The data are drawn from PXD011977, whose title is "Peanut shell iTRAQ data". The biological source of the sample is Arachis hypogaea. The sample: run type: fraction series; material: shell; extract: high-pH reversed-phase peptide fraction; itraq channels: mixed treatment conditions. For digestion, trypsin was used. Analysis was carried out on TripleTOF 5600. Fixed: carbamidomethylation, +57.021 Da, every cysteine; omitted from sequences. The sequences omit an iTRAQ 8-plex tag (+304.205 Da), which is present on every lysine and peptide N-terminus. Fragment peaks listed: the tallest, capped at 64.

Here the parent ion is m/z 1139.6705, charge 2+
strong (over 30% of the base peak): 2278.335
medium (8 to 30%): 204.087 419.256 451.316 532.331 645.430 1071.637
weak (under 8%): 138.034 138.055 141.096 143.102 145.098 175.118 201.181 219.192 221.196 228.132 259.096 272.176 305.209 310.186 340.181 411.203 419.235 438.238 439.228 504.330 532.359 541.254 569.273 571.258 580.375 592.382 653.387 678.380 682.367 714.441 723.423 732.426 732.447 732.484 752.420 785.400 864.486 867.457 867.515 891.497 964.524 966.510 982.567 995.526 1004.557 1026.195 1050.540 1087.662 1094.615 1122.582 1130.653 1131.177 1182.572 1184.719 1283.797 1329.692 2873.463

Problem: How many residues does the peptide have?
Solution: Residues: 14.

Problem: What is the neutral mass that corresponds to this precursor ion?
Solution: It comes to 2277.326 Da, via (m/z − 1.00728) × 2.

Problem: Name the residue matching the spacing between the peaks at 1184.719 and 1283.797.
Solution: The gap comes to 99.078. The residue that fits is valine (V), residue mass 99.068.

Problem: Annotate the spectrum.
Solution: 419.256 b(1), 451.316 y(1), 532.331 b(2), 645.430 b(3), 714.441 b(4)-H2O, 732.447 b(4), 1071.637 b(7), 1094.615 y(6), 1130.653 precursor-H2O^2, 1184.719 b(8), 1283.797 b(9), 2278.335 precursor

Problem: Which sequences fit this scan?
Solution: {"NILSPLEIVQTWEK": "99%"}

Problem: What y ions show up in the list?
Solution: y1 and y6.